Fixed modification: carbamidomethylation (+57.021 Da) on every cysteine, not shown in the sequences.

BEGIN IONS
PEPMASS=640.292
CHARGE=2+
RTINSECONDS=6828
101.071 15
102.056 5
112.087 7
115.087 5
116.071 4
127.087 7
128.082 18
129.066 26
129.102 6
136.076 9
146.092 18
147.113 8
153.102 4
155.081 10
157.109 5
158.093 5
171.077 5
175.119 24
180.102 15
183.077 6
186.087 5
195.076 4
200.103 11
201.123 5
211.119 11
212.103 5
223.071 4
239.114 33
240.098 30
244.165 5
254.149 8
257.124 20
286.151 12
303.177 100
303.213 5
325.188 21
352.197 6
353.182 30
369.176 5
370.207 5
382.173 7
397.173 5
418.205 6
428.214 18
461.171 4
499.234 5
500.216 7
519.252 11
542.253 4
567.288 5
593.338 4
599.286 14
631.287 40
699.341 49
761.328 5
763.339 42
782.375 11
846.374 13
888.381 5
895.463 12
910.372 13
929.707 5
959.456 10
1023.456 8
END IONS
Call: QQIM(ox)PM(ox)TDQR (confidence 0.99)
PTMs: oxidation on M4 and oxidation on M6
Molecular formula: C50H86N16O19S2
Theoretical neutral mass: 1278.5697 Da
Backbone bonds with an ion: 7 of 9
Source protein: Bm5053 (Bm5053, A0A0H5SEQ6)
Position in protein: 573-582
Species: Brugia malayi
Stretches of unproven order: P5-M6
Peaks accounted for:
101.071: a1
112.087: R-NH3 immonium
157.109: y1-H2O
158.093: y1-NH3
175.119: y1
239.114: b2-H2O
240.098: b2-NH3
257.124: b2
286.151: y2-NH3
303.177: y2
352.197: b3-H2O
353.182: b3-NH3
370.207: b3
382.173: y6++
418.205: y3
461.171: internal PM(ox)TD
499.234: b4-H2O
500.216: b4-NH3
519.252: y4
631.287: prec-H2O++
699.341: y6-CH4SO
761.328: b6
763.339: y6
846.374: y7-CH4SO
910.372: y7
959.456: y8-CH4SO
1023.456: y8

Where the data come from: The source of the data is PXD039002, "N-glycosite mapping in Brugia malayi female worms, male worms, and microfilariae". Derived from Brugia malayi. The study maps N-linked glycosylation sites across the proteome of the filarial parasite Brugia malayi at three host stages: adult female worms, adult male worms and microfilariae. Tryptic peptides were deglycosylated with PNGase F in 18O water, either without enrichment (total) or after Fbs1-GYR enrichment of N-glycopeptides. Each stage sample was a pooled lysate analysed in technical triplicate. The sample: material: whole worms; time: adult male; treatment: PNGase F deglycosylation in 18O water; extract: total tryptic peptides (no enrichment). The proteins underwent trypsin digestion. Analysis was carried out on Q Exactive.